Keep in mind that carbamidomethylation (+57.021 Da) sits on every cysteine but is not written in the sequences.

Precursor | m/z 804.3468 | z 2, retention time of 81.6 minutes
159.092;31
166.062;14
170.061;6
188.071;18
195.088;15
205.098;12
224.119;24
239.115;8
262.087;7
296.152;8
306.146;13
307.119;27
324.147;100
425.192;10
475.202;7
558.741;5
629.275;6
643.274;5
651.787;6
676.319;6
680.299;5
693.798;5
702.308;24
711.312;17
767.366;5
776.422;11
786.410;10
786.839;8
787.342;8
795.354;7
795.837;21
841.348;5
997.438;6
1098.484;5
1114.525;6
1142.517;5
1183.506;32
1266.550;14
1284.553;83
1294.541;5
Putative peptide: WHTGERPFMCTW
Chance of being right: 0.99
Elemental formula: C73H98N20O18S2
Mass error: -1.2 ppm
Bond coverage: 8 of 11
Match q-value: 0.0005
Protein's organism: Homo sapiens
Residues the ladder does not order: G4-E5, P7-M9
Ion assignments: 159.092 = imm(W) | 205.098 = y1 | 239.115 = int. HT | 262.087 = int. CT | 296.152 = a2 | 306.146 = y2 | 324.147 = b2 | 425.192 = b3 | 643.274 = b10-NH3²⁺ | 651.787 = b10²⁺ | 693.798 = b11-NH3²⁺ | 702.308 = b11²⁺ | 711.312 = y11²⁺ | 767.366 = b6 | 795.354 = precursor-H2O²⁺ | 795.837 = precursor-NH3²⁺ | 841.348 = y6 | 997.438 = y7 | 1114.525 = a9 | 1142.517 = b9 | 1183.506 = y9 | 1266.550 = y10-H2O | 1284.553 = y10

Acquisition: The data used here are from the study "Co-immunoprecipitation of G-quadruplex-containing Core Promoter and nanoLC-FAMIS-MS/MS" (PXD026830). Derived from Homo sapiens. The sample: strain: HEK293T; material: nuclear extract; extract: pull-down with biotinylated G4-containing core promoter DNA; treatment: vehicle (DMSO). Digestion was done with trypsin. Data were collected with HCD fragmentation on Orbitrap Exploris 480.